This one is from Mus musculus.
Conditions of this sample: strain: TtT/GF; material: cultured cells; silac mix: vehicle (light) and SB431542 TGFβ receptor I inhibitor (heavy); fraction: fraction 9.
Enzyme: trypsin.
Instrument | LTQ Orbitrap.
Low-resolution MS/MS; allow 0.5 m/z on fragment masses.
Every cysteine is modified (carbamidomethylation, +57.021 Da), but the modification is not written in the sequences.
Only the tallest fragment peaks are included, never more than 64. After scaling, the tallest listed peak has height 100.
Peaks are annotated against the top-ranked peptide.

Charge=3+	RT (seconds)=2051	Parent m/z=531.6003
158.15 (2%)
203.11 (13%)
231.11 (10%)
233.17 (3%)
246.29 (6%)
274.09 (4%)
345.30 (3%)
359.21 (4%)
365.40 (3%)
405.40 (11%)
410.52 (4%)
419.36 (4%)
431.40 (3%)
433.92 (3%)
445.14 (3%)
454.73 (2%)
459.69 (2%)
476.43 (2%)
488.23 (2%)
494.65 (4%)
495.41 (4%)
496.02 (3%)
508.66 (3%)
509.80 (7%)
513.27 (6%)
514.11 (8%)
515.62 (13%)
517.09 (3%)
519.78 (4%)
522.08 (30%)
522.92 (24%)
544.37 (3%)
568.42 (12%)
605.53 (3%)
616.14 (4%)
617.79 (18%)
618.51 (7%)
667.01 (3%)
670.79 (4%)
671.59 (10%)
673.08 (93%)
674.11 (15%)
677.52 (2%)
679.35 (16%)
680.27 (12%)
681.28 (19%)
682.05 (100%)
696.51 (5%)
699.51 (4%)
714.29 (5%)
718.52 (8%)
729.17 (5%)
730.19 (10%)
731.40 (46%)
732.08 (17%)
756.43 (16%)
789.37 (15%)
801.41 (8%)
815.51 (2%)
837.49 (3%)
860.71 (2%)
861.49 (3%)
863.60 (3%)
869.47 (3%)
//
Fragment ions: 756.43 is y7; 869.47 is y8 +L; 568.42 is y10++ +HE; 617.79 is y11++ +V; 682.05 is y12++ +Q; 731.40 is y13++ +V; 231.11 is b2 +MV; 359.21 is b3 +Q; 837.49 is b7; 419.36 is b7++; 681.28 is y6-H2O; 673.08 is y12-H2O++; 203.11 is a2
Possible peptides:
- MVQVHELGCEGISK[Label:13C(6)] (prob. 99%)
PTMs: a heavy SILAC label on K14
Formula: C60[13C]6H111N19O22S2
Calculated monoisotopic mass: 1591.7794 Da
Precursor mass error: -0.2 ppm
Bonds covered: 6 of 13
Precursor neutral mass: 1591.779 Da
Residues the ladder does not order: H5-E6, G8-K14